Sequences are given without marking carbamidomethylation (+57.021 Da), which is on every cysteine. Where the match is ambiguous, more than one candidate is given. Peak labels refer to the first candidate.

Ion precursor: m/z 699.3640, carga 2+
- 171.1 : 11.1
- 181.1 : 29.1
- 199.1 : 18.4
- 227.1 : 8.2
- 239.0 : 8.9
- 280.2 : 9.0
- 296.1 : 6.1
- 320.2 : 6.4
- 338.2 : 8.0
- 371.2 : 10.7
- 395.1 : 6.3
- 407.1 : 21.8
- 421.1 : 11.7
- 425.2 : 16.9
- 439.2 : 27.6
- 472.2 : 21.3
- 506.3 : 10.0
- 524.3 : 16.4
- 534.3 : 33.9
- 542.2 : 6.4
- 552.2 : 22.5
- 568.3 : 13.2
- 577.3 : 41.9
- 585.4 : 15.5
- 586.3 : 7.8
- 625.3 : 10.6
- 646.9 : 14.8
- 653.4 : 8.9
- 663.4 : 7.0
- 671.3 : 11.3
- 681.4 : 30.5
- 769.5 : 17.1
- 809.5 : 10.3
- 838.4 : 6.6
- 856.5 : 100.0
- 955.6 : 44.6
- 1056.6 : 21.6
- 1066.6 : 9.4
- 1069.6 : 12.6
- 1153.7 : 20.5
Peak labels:
y8	856.5
y9	955.6
y11(2+)	577.3
y6-NH3	681.4
y10	1056.6
y4	472.2
y11	1153.7
y7	769.5
b4-H2O	425.2
b5-H2O	524.3
y5	585.4
y5-NH3 or y11-H2O(2+)	568.3
y3	371.2
b2-H2O	227.1
y5+i	586.3
y8-H2O	838.4
b5	542.2
Leading candidate: EDPTVSALLTSEK(+8) [very strong]
Elemental formula: C53[13C]6H100N12[15N]2O24
Monoisotopic mass: 1396.7177 Da
Precursor mass error: -3.0 ppm
Bond coverage: 8 of 12
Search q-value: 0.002
Species: Homo sapiens
Precursor neutral mass: 1396.713 Da

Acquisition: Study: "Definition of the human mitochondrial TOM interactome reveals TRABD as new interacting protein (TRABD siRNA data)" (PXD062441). Organism(s): Homo sapiens. Experimental condition: strain: HEK293 Flp-In T-REx; material: whole cell lysate; medium: SILAC DMEM high glucose with 10% dialyzed FBS; time: 72 h after siRNA transfection; silac mix: TRABD siRNA versus non-targeting siRNA. Proteins were proteolysed with trypsin. Instrument and fragmentation method: Orbitrap Ascend, HCD. MS2 resolution: low (0.5 m/z tolerance).